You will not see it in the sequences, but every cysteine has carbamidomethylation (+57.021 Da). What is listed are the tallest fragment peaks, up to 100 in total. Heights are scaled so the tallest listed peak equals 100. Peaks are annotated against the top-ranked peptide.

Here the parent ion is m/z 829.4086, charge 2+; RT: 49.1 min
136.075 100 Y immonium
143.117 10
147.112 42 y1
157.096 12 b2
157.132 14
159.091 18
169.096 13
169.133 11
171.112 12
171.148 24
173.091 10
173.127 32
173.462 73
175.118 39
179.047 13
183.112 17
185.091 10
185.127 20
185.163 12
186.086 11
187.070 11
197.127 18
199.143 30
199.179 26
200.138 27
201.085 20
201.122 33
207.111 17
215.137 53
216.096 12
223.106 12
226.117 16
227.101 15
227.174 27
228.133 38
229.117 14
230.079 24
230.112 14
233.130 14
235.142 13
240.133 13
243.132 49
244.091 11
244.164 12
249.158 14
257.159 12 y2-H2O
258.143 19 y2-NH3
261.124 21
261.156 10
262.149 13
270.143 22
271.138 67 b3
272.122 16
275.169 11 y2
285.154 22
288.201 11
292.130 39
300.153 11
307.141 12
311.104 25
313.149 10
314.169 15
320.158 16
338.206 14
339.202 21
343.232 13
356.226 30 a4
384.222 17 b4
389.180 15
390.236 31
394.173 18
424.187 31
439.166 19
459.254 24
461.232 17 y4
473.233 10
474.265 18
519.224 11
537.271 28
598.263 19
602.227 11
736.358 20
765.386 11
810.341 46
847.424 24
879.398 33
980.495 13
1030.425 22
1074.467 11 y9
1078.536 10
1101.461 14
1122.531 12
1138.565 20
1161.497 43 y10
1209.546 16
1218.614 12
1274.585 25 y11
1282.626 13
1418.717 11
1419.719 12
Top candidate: VGNILSSDTFYDAQK
Reliability: 99%
PTMs: none
Calculated mass: 1656.7995 Da
Matched intensity: 19%
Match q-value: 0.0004
Residues the ladder does not order: V1-G2, S7-Y11, D12-A13

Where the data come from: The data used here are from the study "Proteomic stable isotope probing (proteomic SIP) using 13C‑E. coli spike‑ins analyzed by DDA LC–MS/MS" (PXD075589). Conditions of this sample: organism: mouse gut microbiome with Escherichia coli spike-in; material: feces peptides spiked with E. coli peptides; treatment: 13C-labeled E. coli peptide spike-in; dose: 50 atom% 13C. The sample was digested using trypsin. For these measurements the instrument was Orbitrap Fusion and fragmentation was done by HCD.